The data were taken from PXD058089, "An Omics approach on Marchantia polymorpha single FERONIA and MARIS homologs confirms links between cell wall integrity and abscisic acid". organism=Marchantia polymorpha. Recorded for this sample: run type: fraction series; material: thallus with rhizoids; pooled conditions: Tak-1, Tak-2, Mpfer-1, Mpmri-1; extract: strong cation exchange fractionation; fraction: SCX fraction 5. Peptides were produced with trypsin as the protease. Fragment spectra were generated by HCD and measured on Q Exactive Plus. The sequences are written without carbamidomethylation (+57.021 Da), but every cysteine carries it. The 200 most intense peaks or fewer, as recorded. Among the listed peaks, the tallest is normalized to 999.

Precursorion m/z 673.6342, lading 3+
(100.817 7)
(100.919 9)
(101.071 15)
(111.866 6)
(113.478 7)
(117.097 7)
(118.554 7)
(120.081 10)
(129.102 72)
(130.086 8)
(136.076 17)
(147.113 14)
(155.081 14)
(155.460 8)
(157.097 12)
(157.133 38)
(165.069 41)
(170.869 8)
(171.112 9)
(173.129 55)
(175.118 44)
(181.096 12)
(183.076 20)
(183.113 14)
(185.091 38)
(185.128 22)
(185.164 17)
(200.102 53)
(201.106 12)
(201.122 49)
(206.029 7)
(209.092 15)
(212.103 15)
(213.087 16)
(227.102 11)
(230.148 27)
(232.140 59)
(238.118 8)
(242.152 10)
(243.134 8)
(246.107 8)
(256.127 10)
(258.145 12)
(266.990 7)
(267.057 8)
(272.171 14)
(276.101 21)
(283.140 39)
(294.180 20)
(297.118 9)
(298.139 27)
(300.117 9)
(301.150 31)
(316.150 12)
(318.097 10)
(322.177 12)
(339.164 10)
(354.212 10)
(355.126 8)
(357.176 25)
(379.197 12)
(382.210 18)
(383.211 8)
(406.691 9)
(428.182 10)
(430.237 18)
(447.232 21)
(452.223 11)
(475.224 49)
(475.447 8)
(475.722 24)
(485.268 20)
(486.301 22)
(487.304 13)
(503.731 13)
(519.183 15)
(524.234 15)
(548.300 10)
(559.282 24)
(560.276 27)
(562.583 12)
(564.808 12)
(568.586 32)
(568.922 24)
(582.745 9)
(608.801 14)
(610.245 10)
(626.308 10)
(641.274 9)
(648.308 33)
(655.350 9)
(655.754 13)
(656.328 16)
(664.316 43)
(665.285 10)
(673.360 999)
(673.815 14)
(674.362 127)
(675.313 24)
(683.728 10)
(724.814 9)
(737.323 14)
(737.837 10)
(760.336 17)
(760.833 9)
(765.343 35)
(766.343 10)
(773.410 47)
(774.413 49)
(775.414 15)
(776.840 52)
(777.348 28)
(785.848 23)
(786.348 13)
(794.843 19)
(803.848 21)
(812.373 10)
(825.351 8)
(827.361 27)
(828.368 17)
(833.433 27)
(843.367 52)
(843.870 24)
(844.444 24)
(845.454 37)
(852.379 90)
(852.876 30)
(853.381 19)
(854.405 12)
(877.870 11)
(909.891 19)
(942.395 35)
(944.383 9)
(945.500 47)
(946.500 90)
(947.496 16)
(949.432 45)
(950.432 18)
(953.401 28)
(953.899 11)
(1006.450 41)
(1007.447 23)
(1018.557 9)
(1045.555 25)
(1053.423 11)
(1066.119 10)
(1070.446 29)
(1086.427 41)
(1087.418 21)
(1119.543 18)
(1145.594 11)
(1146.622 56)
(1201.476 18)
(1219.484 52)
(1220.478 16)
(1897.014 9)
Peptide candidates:
* ISDPSATKPDDW(diox)DESAPR | likely, 80%
Observed mass: 2017.881 Da
Peak assignments:
ion	m/z
y15²⁺	852.379
a2	173.129
y10	1219.484
y15-H2O²⁺	843.367
b2	201.122
y1	175.118
y15³⁺	568.586
y15²⁺ isotope	852.876
y17²⁺	953.401
b3-H2O	298.139
internal-PSAT	357.176
y5	559.282
y15-H2O²⁺ isotope	843.870
y15³⁺ isotope	568.922
y14²⁺	803.848
internal-PSATK	485.268
y16²⁺	909.891
y15²⁺ 2nd isotope	853.381
y14-H2O²⁺	794.843
y4	430.237
y10-H2O	1201.476
y13²⁺	760.336
y10 isotope	1220.478
b2-H2O	183.113
y2	272.171
b3	316.150
y17²⁺ isotope	953.899
internal-PSA	256.127
y11-H2O²⁺	665.285
y10²⁺	610.245
y13²⁺ isotope	760.833
y12²⁺	724.814
internal-SDP	300.117
internal-PSA-H2O	238.118